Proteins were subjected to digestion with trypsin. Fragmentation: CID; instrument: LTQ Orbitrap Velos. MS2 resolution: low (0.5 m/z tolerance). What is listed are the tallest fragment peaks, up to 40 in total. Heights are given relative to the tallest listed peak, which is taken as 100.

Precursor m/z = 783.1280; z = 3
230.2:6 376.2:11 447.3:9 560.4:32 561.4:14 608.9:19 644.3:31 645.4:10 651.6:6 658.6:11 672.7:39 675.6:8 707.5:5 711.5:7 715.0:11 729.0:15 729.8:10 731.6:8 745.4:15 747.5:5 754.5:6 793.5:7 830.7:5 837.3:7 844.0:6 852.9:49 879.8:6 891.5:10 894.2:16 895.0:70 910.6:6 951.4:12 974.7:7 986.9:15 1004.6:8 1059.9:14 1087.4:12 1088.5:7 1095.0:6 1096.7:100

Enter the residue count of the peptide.
Peptide length = 15 residues.

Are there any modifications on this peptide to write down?
Yes, as follows: a TMT 6/10/11-plex tag on the N-terminus, a TMT 6/10/11-plex tag on K7 and a TMT 6/10/11-plex tag on K15.

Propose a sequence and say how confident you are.
[+229.1629]-GLEDTLK[+229.1629]QLESDIAK[+229.1629]
ID confidence: confident
Also possible: nothing close

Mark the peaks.
ion	m/z
y1	376.2
y2	447.3
y3	560.4
y4	675.6
y6	891.5
y7	1004.6
y11^2	852.9
y13^2	974.7
b4	644.3
b8^2	672.7
b9^2	729.0
b11^2	837.3
b13^2	951.4
b14^2	986.9
b5 or y9^2	745.4
y3 isotope	561.4
b4 isotope	645.4

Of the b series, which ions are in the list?
b4, b8, b9, b11, b13 and b14.

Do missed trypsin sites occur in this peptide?
Missed after K7; count 1.